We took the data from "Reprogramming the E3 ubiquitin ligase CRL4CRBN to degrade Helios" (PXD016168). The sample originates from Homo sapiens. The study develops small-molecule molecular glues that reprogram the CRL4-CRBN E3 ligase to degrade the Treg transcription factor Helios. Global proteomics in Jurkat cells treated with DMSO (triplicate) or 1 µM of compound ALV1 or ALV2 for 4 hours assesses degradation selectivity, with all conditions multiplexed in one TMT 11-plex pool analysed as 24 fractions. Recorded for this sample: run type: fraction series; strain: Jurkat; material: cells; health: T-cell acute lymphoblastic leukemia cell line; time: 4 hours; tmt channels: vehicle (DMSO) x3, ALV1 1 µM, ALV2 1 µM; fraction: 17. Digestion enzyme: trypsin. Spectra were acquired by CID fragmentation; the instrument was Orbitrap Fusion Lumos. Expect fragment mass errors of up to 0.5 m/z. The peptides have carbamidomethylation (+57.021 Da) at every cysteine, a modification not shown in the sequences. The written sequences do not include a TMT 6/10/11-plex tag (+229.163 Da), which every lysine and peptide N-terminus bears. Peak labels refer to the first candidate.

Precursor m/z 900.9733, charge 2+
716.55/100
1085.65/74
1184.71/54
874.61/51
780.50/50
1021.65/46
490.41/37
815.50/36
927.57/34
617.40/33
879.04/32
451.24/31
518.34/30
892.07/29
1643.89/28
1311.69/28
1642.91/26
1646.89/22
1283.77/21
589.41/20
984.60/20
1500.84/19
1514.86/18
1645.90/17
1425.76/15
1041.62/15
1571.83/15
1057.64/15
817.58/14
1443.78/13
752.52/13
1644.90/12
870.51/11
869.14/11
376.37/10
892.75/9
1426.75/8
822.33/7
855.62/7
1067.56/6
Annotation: 376.37: y1; 490.41: y2; 716.55: y4; 817.58: y5; 874.61: y6; 1021.65: y7; 1184.71: y8; 1283.77: y9; 1443.78: y10; 1500.84: y11; 518.34: b3; 617.40: b4; 780.50: b5; 927.57: b6; 984.60: b7; 1085.65: b8; 1311.69: b10; 1425.76: b11; 1067.56: b8-H2O; 589.41: a4; 752.52: a5; 1057.64: a8; 892.07: prec-H2O²⁺
Candidate: AGCVYFGTPENK (prob. 99%)
PTMs: only the fixed ones
Calculated monoisotopic mass: 1799.9282 Da
Precursor mass error: +2.1 ppm
Explained intensity: 71%
Cleavages seen: 10 of 11
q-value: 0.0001
From protein: Tumor necrosis factor alpha-induced protein 3 (TNFAIP3, P21580)
Observed mass: 1799.932 Da
Order not shown by the fragments: P9-E10